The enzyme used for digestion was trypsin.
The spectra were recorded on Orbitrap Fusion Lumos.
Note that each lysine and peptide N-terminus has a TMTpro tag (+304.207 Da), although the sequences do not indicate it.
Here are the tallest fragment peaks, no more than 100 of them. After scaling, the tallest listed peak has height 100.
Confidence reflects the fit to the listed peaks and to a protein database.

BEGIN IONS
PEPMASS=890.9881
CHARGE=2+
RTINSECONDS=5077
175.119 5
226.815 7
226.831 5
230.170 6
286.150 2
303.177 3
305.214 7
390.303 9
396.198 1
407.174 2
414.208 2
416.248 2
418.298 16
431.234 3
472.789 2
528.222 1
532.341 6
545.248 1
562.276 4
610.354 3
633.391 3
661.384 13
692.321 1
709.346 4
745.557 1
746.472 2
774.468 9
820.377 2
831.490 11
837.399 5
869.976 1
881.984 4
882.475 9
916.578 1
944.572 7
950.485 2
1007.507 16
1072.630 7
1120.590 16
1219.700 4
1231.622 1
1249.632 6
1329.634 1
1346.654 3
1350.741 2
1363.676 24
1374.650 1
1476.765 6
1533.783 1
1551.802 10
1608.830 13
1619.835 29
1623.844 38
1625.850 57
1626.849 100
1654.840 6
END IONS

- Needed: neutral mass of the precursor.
  Mass (neutral) 1779.962 Da, computed as (m/z − 1.00728) × 2.

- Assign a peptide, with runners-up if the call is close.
  LNELGLQFMQGAR
Conf.: 0.99

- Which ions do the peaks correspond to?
  175.119 y1; 303.177 y3; 431.234 y4; 562.276 y5; 709.346 y6; 837.399 y7; 950.485 y8; 1007.507 y9; 1120.590 y10; 1249.632 y11; 1363.676 y12; 418.298 b1; 532.341 b2; 661.384 b3; 774.468 b4; 831.490 b5; 944.572 b6; 1072.630 b7; 1219.700 b8; 1350.741 b9; 286.150 y3-NH3; 414.208 y4-NH3; 545.248 y5-NH3; 692.321 y6-NH3; 820.377 y7-NH3; 1231.622 y11-H2O; 1346.654 y12-NH3; 390.303 a1; 633.391 a3; 746.472 a4; 916.578 a6; 881.984 p-H2O++; 882.475 p-NH3++; 407.174 int(QFM); 305.214 cleaved tag

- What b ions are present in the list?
  b1, b2, b3, b4, b5, b6, b7, b8 and b9.